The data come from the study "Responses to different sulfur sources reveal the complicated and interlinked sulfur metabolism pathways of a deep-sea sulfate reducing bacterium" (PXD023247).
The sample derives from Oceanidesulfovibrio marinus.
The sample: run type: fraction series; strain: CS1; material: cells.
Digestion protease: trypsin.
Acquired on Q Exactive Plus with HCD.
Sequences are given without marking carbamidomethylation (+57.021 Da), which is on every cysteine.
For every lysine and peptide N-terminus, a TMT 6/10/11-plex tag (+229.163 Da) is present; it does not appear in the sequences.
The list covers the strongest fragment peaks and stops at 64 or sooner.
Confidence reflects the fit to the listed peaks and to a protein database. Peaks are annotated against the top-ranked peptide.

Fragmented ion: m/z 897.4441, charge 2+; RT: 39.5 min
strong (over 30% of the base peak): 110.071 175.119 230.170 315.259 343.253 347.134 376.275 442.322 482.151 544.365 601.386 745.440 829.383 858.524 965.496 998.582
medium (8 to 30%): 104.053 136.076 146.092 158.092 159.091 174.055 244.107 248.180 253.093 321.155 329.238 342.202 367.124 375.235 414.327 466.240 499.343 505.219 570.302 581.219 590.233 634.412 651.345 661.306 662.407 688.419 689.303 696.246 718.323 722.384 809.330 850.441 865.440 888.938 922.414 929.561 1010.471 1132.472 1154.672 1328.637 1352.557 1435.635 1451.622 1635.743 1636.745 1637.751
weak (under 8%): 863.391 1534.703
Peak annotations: y1 at 175.119 | y3 at 466.240 | y6 at 829.383 | y9 at 1132.472 | y11 at 1352.557 | y12 at 1451.622 | b1 at 343.253 | b2 at 442.322 | b3 at 499.343 | b4 at 662.407 | b7 at 965.496 | b10 at 1328.637 | y1-NH3 at 158.092 | y2-NH3 at 321.155 | a1 at 315.259 | a2 at 414.327 | a4 at 634.412 | imm(M) at 104.053 | imm(Y) at 136.076 | tag ion at 230.170
Suggested sequence: LVGYGMDYAEQYR - almost certain
Modified residues: only the fixed ones; Theoretical neutral mass: 1792.8657 Da; Error: +4.4 ppm; Share of listed intensity explained: 39%; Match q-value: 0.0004; From protein: Hypoxanthine phosphoribosyltransferase (hpt, A0A6P1ZIJ2); Residues: 152-164; Neutral mass: 1792.874 Da; Cleavage: one end was not made by the enzyme